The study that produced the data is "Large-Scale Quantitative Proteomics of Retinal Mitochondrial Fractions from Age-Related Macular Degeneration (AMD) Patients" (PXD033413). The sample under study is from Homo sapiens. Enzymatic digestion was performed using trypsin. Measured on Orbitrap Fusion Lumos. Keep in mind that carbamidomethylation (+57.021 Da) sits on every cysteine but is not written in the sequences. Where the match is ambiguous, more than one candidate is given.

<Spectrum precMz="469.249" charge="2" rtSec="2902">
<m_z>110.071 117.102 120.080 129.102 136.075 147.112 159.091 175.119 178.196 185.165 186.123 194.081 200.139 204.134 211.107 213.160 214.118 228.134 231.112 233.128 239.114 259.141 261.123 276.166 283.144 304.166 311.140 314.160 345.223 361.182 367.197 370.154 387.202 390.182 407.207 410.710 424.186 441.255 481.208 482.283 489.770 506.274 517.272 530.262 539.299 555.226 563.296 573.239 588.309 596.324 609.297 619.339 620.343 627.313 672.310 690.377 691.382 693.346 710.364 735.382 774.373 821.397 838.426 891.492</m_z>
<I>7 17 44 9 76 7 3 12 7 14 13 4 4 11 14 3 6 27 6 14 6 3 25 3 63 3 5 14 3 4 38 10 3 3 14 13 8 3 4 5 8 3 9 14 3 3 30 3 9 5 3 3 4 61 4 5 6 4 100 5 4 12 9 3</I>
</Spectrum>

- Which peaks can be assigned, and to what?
  y1 +R 175.119; y2 +T 276.166; y3 +M 407.207; y4 +V 506.274; y5 +G 563.296; y6 +F 710.364; y7 +Q 838.426; b2 +VQ 228.134; y2-17 259.141; y3-17 390.182; y7-17 821.397; y7-18(2+) 410.710; b2-17 211.107; a2 200.139; internal FGV 304.166; immonium F 120.080

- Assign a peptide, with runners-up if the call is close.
  VQFGVMTR (confidence 99%)
Further peaks fit a co-eluting peptide: IVNVSSLAHHLGR (3+, m/z 468.27): b2 213.160; y3 345.223; y4 482.283; y5 619.339; y6 690.377